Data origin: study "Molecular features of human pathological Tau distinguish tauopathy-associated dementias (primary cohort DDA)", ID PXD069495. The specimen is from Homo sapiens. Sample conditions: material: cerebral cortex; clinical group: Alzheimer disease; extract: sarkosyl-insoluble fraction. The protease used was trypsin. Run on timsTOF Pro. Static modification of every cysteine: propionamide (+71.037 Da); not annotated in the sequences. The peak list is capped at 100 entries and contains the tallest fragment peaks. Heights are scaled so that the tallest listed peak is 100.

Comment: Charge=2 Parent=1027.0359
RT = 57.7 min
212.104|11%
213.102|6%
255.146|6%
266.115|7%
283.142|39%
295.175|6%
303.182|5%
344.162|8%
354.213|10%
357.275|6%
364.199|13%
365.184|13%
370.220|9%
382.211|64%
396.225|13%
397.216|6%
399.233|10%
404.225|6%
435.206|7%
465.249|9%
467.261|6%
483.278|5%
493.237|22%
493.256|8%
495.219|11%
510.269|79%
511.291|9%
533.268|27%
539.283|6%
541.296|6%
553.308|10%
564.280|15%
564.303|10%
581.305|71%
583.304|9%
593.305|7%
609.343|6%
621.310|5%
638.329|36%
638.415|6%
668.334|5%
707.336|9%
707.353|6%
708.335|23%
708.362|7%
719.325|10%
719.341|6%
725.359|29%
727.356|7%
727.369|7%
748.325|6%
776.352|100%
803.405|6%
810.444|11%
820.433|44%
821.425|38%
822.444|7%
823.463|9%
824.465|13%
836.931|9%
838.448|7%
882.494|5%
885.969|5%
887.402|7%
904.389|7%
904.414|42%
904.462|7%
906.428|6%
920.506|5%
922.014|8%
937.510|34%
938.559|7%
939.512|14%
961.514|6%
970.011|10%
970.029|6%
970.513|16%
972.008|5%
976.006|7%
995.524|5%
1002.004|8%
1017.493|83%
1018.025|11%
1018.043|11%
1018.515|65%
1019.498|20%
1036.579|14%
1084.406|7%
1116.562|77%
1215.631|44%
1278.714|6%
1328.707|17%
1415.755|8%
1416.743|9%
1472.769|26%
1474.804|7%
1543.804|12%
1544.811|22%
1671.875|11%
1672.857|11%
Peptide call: NPAVQAGSIVVLQGGEETQR
Posterior probability: 99%
Other candidates: n/a
Modified residues: none | Theoretical neutral mass: 2052.0600 Da | Cleavages seen: 17 of 19 | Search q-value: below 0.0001 | Protein match: Xaa-Pro dipeptidase (PEPD, P12955) | Species: Homo sapiens | Precursor neutral mass: 2052.057 Da
Explained peaks: b2 at 212.104; a3 at 255.146; b3-NH3 at 266.115; b3 at 283.142; y2 at 303.182; a4 at 354.213; b4-H2O at 364.199; b4-NH3 at 365.184; b4 at 382.211; int(PAVQ) at 396.225; y3 at 404.225; int(PAVQA) at 467.261; b5-NH3 at 493.237; b5 at 510.269; y4 at 533.268; a6 at 553.308; b6-NH3 at 564.280; b6 at 581.305; b7-NH3 at 621.310; b7 at 638.329; b8-H2O at 707.353; b8-NH3 at 708.335; y6 at 719.325; b8 at 725.359; y7 at 776.352; a9 at 810.444; b9-H2O at 820.433; b9-NH3 at 821.425; b9 at 838.448; y17++ at 885.969; y8-NH3 at 887.402; y8 at 904.414; b10 at 937.510; y19-NH3++ at 961.514; y19++ at 970.011; y19++ isotope at 970.513; y9 at 1017.493; precursor-H2O++ at 1018.025; precursor-NH3++ at 1018.515; b11 at 1036.579; y10 at 1116.562; y11 at 1215.631; y12 at 1328.707; y13 at 1415.755; y14 at 1472.769; y15 at 1543.804; y16 at 1671.875